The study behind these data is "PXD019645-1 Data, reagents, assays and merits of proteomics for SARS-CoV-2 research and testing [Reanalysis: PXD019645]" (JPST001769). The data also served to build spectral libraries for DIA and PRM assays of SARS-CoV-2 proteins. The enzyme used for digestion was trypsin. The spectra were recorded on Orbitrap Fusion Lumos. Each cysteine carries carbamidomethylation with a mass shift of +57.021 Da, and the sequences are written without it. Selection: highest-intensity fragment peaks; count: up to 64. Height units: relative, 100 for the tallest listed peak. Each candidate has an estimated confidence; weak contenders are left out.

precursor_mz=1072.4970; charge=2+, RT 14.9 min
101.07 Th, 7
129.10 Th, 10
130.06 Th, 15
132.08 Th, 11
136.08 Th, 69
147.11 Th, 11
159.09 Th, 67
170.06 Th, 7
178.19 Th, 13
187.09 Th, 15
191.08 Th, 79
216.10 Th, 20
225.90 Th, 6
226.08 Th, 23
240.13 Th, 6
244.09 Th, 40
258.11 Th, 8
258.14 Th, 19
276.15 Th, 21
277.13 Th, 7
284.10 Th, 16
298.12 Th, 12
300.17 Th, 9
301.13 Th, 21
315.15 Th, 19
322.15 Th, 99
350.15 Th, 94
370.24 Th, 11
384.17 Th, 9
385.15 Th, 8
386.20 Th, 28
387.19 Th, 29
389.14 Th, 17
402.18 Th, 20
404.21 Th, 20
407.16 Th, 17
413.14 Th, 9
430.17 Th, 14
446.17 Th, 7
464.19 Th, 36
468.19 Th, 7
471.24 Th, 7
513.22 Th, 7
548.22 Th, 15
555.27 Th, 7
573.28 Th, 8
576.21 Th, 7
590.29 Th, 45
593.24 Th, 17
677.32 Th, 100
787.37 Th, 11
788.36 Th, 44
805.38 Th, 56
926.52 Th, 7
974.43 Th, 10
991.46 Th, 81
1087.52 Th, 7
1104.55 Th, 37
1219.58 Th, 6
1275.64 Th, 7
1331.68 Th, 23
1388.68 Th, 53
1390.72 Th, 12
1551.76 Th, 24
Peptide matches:
- YWNEYGGGLLWQSWQEK (99%)
Intensity explained: 80%
Backbone bonds with an ion: 13 of 16
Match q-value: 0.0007
Measured neutral mass: 2142.979 Da
Order not fixed by the main ion series: Y1-W2, G7-L9
Assigned peaks:
101.07 Th, 7 [imm. Q]
129.10 Th, 10 [y1-H2O]
130.06 Th, 15 [none]
132.08 Th, 11 [none]
136.08 Th, 69 [imm. Y]
147.11 Th, 11 [y1]
159.09 Th, 67 [imm. W]
170.06 Th, 7 [none]
178.19 Th, 13 [none]
187.09 Th, 15 [none]
191.08 Th, 79 [none]
216.10 Th, 20 [internal QS]
225.90 Th, 6 [none]
226.08 Th, 23 [internal NE-H2O]
240.13 Th, 6 [none]
244.09 Th, 40 [internal NE]
258.11 Th, 8 [none]
258.14 Th, 19 [y2-H2O]
276.15 Th, 21 [y2]
277.13 Th, 7 [none]
284.10 Th, 16 [none]
298.12 Th, 12 [none]
300.17 Th, 9 [internal LW]
301.13 Th, 21 [internal WN]
315.15 Th, 19 [internal WQ]
322.15 Th, 99 [a2]
350.15 Th, 94 [b2]
370.24 Th, 11 [none]
384.17 Th, 9 [internal WQS-H2O]
385.15 Th, 8 [none]
386.20 Th, 28 [y3-H2O]
387.19 Th, 29 [y3-NH3]
389.14 Th, 17 [internal NEY-H2O]
402.18 Th, 20 [internal WQS]
404.21 Th, 20 [y3]
407.16 Th, 17 [internal NEY]
413.14 Th, 9 [none]
430.17 Th, 14 [internal WNE]
446.17 Th, 7 [none]
464.19 Th, 36 [b3]
468.19 Th, 7 [none]
471.24 Th, 7 [none]
513.22 Th, 7 [none]
548.22 Th, 15 [none]
555.27 Th, 7 [none]
573.28 Th, 8 [none]
576.21 Th, 7 [b4-NH3]
590.29 Th, 45 [y4]
593.24 Th, 17 [b4]
677.32 Th, 100 [y5]
787.37 Th, 11 [y6-H2O]
788.36 Th, 44 [y6-NH3]
805.38 Th, 56 [y6]
926.52 Th, 7 [none]
974.43 Th, 10 [y7-NH3]
991.46 Th, 81 [y7]
1087.52 Th, 7 [y8-NH3]
1104.55 Th, 37 [y8]
1219.58 Th, 6 [none]
1275.64 Th, 7 [none]
1331.68 Th, 23 [y11]
1388.68 Th, 53 [y12]
1390.72 Th, 12 [none]
1551.76 Th, 24 [y13]